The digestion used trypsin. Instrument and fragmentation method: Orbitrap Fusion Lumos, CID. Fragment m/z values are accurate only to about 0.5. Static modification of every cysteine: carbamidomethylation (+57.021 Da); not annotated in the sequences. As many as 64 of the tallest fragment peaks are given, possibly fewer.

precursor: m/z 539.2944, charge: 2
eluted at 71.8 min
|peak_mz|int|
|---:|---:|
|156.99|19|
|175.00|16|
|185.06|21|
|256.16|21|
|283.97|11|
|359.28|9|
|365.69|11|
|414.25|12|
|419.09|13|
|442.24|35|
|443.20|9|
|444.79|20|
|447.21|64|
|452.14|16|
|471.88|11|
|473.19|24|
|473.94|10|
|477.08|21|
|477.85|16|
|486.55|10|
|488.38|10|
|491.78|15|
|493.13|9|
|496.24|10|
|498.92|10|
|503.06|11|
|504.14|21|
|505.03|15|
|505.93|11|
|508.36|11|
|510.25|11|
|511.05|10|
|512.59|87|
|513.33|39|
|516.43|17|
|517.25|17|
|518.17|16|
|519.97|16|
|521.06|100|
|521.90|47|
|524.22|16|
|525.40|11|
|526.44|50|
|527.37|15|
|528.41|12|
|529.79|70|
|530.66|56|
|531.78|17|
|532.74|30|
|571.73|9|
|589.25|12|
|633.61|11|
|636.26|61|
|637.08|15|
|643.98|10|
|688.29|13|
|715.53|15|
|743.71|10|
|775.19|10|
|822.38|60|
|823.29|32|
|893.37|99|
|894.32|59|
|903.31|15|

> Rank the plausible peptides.
AIAWYNAIR
How sure: 99%
Runners-up: -

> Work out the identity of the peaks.
y1 +R (175.00); y3 +AI (359.28); y4 +N (473.19); y5 +Y (636.26); y6 +W (822.38); y7 +A (893.37); y7++ (447.21); b2 +AI (185.06); b3 +A (256.16); b4 +W (442.24); a2 or y1-H2O (156.99); b4 isotope (443.20); y5 isotope (637.08); y6 isotope (823.29); y7 isotope (894.32)

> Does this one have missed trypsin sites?
No site was missed.